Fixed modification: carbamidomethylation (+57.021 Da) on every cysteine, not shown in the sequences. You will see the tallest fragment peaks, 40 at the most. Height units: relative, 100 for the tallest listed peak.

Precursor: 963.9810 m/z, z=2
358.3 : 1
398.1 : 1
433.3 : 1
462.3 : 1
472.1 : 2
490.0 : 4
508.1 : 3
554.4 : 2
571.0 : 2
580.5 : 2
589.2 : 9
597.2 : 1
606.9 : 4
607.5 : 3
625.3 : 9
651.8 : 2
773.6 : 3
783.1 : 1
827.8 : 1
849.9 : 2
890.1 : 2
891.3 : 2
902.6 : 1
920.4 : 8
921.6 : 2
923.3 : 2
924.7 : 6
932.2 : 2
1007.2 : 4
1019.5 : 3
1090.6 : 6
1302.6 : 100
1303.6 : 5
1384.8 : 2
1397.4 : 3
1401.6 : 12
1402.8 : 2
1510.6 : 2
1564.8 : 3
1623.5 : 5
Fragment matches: b5-H2O at 508.1, b6-H2O at 607.5, b6 at 625.3, y6 at 773.6, b9-NH3 at 891.3, y7 at 920.4, y7 iso1 at 921.6, b10 at 1007.2, y8 at 1019.5, y9 at 1090.6, y11 at 1302.6, y11 iso1 at 1303.6, b13 at 1397.4, y12 at 1401.6, y12 iso1 at 1402.8, b14 at 1510.6, y13 at 1564.8, b15 at 1623.5
Leading candidate: SSSTYVPDAVFENLIER
Confidence: 99%
Modifications: none
Theoretical neutral mass: 1925.9371 Da
Backbone bonds with an ion: 10 of 16
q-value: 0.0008
Protein: Paraflagellar rod component (25N14.185, Q586J7)
Protein's organism: Trypanosoma brucei

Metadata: Species of origin: Trypanosoma brucei. Digestion: trypsin. Note that the data were acquired on LTQ Orbitrap with CID fragmentation. Fragment masses are of low resolution, good to about 0.5 m/z.